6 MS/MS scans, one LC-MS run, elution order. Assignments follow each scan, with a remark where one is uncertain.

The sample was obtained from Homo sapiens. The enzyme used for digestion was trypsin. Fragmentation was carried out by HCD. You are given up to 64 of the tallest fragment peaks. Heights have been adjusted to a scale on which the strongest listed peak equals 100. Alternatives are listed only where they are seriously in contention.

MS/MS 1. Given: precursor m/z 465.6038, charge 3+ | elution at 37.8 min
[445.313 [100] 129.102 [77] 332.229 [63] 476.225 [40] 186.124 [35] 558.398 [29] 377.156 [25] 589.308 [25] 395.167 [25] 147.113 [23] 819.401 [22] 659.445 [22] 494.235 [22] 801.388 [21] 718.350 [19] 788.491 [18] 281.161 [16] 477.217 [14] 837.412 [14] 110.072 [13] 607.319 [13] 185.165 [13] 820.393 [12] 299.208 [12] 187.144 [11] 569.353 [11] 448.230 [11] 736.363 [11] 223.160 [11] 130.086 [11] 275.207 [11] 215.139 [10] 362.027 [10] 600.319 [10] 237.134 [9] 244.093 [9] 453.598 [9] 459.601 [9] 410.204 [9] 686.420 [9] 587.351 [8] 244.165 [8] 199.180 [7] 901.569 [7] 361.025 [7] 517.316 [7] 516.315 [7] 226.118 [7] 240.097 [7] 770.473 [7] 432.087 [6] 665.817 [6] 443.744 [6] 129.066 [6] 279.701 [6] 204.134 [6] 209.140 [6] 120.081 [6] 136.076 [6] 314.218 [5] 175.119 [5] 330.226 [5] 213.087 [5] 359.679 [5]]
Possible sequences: {"QQ[+0.9840]HVIETLIGKK": "65%", "Q[+0.9840]QHVIETLIGKK": "35%"}
Peaks accounted for (top candidate):
* 147.113 = y1
* 275.207 = y2
* 332.229 = y3
* 445.313 = y4
* 223.160 = y4 2+
* 558.398 = y5
* 279.701 = y5 2+
* 659.445 = y6
* 330.226 = y6 2+
* 788.491 = y7
* 901.569 = y8
* 569.353 = y10 2+
* 395.167 = b3
* 494.235 = b4
* 607.319 = b5
* 736.363 = b6
* 837.412 = b7
* 129.102 = y1-H2O
* 130.086 = y1-NH3
* 314.218 = y3-H2O
* 770.473 = y7-H2O
* 240.097 = b2-H2O
* 377.156 = b3-H2O
* 476.225 = b4-H2O
* 589.308 = b5-H2O
* 718.350 = b6-H2O
* 359.679 = b6-H2O 2+
* 819.401 = b7-H2O
* 410.204 = b7-H2O 2+
* 459.601 = prec-H2O 3+
* 186.124 = int GK
* 187.144 = int TL-CO
* 209.140 = int HV-CO
* 215.139 = int TL
* 237.134 = int HV
* 299.208 = int IGK
* 110.072 = immonium H

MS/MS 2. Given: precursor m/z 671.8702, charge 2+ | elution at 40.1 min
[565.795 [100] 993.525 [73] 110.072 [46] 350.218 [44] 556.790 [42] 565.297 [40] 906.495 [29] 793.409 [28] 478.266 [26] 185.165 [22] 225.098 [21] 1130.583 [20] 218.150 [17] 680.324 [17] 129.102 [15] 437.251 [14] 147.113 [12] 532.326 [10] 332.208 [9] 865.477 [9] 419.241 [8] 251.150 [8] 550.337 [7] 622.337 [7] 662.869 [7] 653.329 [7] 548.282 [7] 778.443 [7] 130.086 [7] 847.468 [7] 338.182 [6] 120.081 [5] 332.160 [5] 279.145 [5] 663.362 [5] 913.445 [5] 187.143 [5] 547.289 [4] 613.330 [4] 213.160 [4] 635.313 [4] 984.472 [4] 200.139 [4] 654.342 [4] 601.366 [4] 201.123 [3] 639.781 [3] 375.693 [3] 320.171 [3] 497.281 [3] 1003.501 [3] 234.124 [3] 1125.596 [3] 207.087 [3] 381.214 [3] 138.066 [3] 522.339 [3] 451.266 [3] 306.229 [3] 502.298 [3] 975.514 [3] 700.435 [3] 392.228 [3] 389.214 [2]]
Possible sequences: {"VIHSILN[+0.9840]SPYAK": "99%"}
Explained intensity: 89% | Order not shown by the fragments: none
Peaks accounted for:
* 147.113 = y1
* 218.150 = y2
* 381.214 = y3
* 478.266 = y4
* 565.297 = y5
* 680.324 = y6
* 793.409 = y7
* 906.495 = y8
* 993.525 = y9
* 1130.583 = y10
* 565.795 = y10 2+
* 622.337 = y11 2+
* 213.160 = b2
* 350.218 = b3
* 437.251 = b4
* 550.337 = b5
* 778.443 = b7
* 865.477 = b8
* 1125.596 = b10
* 129.102 = y1-H2O
* 130.086 = y1-NH3
* 200.139 = y2-H2O
* 201.123 = y2-NH3
* 547.289 = y5-H2O
* 975.514 = y9-H2O
* 556.790 = y10-H2O 2+
* 613.330 = y11-H2O 2+
* 419.241 = b4-H2O
* 532.326 = b5-H2O
* 847.468 = b8-H2O
* 185.165 = a2
* 522.339 = a5
* 662.869 = prec-H2O 2+
* 663.362 = prec-NH3 2+
* 207.087 = int HS-H2O
* 225.098 = int HS
* 251.150 = int IH
* 320.171 = int IHS-H2O
* 332.160 = int PYA
* 338.182 = int IHS
* 451.266 = int IHSI
* 110.072 = immonium H

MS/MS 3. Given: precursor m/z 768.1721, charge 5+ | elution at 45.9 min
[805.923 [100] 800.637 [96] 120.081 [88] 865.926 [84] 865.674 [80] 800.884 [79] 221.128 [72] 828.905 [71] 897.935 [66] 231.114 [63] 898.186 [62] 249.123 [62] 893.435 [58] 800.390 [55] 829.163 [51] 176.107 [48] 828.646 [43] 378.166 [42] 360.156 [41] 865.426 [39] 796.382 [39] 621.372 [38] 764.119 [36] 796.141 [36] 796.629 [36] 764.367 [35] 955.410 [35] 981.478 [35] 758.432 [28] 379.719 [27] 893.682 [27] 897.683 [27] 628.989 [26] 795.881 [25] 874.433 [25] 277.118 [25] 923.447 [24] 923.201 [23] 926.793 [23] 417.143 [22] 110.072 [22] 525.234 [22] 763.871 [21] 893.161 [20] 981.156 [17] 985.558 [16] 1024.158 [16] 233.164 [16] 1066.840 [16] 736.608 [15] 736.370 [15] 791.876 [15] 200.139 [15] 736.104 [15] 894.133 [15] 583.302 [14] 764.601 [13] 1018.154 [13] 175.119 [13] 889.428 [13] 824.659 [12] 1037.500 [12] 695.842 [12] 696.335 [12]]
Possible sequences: {"FTEFIEQYTGHVQQQDHHPSQQGQGGLHGIYLR via the M+1 peak": "90%"}
Explained intensity: 33% | Order not shown by the fragments: F1-T2, E6-Y8, T9-D16, P19-Q24, G25-L27, G29-L32
Peaks accounted for:
* 175.119 = y1
* 621.372 = y5
* 758.432 = y6
* 379.719 = y6 2+
* 985.558 = y9
* 805.923 = y15 2+
* 583.302 = y16 3+
* 628.989 = y17 3+
* 926.793 = y25 3+
* 1066.840 = y28 3+
* 249.123 = b2
* 378.166 = b3
* 525.234 = b4
* 231.114 = b2-H2O
* 360.156 = b3-H2O
* 221.128 = a2
* 764.367 = prec-H2O 5+
* 110.072 = immonium H
* 120.081 = immonium F

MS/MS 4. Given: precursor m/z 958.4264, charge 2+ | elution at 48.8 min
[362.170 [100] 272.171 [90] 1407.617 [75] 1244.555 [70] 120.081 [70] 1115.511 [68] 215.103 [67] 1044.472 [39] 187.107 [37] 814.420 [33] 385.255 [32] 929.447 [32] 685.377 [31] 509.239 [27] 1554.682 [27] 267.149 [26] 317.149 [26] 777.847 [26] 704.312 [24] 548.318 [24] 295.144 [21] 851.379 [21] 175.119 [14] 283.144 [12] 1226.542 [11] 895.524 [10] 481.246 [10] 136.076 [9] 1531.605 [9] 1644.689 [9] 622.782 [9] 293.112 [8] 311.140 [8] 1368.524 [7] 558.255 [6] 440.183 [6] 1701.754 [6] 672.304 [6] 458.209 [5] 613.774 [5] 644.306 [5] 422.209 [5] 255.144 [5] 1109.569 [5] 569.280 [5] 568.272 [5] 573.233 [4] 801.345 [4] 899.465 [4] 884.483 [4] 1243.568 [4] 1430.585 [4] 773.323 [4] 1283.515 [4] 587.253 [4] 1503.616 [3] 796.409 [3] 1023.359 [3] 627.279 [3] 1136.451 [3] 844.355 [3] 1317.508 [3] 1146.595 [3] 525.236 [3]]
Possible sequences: {"DVFFYQ[+0.9840]ADDEHYIPR": "99%"}
Explained intensity: 90% | Order not shown by the fragments: D1-V2
Peaks accounted for:
* 175.119 = y1
* 272.171 = y2
* 385.255 = y3
* 548.318 = y4
* 685.377 = y5
* 814.420 = y6
* 929.447 = y7
* 1044.472 = y8
* 1115.511 = y9
* 558.255 = y9 2+
* 1244.555 = y10
* 622.782 = y10 2+
* 1407.617 = y11
* 704.312 = y11 2+
* 1554.682 = y12
* 777.847 = y12 2+
* 1701.754 = y13
* 851.379 = y13 2+
* 215.103 = b2
* 362.170 = b3
* 509.239 = b4
* 672.304 = b5
* 801.345 = b6
* 1531.605 = b12
* 1644.689 = b13
* 255.144 = y2-NH3
* 796.409 = y6-H2O
* 1226.542 = y10-H2O
* 613.774 = y10-H2O 2+
* 187.107 = a2
* 481.246 = a4
* 644.306 = a5
* 267.149 = int FF-CO
* 283.144 = int FY-CO
* 293.112 = int YQ[+0.9840]
* 295.144 = int FF
* 311.140 = int FY
* 440.183 = int FYQ[+0.9840]
* 458.209 = int FFY
* 587.253 = int FFYQ[+0.9840]
* 120.081 = immonium F
* 136.076 = immonium Y

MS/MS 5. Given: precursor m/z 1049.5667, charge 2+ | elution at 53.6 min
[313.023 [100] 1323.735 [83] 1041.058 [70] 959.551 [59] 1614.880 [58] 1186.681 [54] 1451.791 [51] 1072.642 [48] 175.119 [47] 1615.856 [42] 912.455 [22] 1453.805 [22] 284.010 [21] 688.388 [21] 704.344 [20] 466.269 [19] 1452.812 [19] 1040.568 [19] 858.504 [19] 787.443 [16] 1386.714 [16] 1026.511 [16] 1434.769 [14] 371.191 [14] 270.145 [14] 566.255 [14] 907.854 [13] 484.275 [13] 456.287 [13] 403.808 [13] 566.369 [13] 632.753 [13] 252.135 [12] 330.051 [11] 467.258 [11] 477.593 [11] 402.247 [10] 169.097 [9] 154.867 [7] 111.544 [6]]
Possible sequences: {"PATTLYQHNLTGILETAVR": "99%"}
Explained intensity: 61% | Order not shown by the fragments: P1-A2, G12-V18
Peaks accounted for:
* 175.119 = y1
* 858.504 = y8
* 959.551 = y9
* 1072.642 = y10
* 1186.681 = y11
* 1323.735 = y12
* 1451.791 = y13
* 1614.880 = y14
* 169.097 = b2
* 270.145 = b3
* 371.191 = b4
* 484.275 = b5
* 912.455 = b8
* 1026.511 = b9
* 1434.769 = y13-NH3
* 252.135 = b3-H2O
* 466.269 = b5-H2O
* 1040.568 = prec-H2O 2+
* 1041.058 = prec-NH3 2+

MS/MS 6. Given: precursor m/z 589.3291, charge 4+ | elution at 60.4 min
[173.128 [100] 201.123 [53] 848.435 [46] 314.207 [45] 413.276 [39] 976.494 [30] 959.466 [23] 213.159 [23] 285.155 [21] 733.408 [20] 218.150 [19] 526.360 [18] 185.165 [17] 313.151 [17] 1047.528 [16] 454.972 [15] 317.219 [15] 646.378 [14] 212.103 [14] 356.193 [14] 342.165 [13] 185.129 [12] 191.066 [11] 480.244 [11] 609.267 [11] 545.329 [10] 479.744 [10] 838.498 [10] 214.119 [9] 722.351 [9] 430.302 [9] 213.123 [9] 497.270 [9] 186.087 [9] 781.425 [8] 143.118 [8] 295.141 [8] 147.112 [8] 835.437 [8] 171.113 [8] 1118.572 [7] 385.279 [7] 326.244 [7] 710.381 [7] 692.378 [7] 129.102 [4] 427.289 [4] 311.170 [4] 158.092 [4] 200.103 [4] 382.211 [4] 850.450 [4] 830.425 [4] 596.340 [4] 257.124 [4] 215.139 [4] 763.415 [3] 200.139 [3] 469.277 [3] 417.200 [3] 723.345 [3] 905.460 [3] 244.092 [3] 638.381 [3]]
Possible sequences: {"SLLVIPNTLAVNAAQDSTDLVAK via the M+1 peak": "90%"}
Explained intensity: 85% | Order not shown by the fragments: S1-L2, P6-T8, L9-N12
Peaks accounted for:
* 147.112 = y1
* 218.150 = y2
* 317.219 = y3
* 430.302 = y4
* 545.329 = y5
* 646.378 = y6
* 733.408 = y7
* 848.435 = y8
* 976.494 = y9
* 1047.528 = y10
* 1118.572 = y11
* 201.123 = b2
* 314.207 = b3
* 413.276 = b4
* 526.360 = b5
* 838.498 = b8
* 129.102 = y1-H2O
* 200.139 = y2-H2O
* 830.425 = y8-H2O
* 959.466 = y9-NH3
* 479.744 = y9-H2O 2+
* 173.128 = a2
* 385.279 = a4
* 143.118 = int AV-CO
* 158.092 = int NA-CO
* 171.113 = int AV
* 185.129 = int LA
* 185.165 = int LV-CO
* 186.087 = int NA
* 200.103 = int AQ
* 212.103 = int PN
* 213.159 = int LV
* 214.119 = int VN
* 215.139 = int TL
* 244.092 = int QD
* 257.124 = int NAA
* 285.155 = int AVN
* 295.141 = int PNT-H2O
* 313.151 = int PNT
* 326.244 = int LLV
* 356.193 = int AVNA
* 417.200 = int STDL
* 497.270 = int PNTLA
* 596.340 = int PNTLAV
* 480.244 = y9-H2O 2+ 13C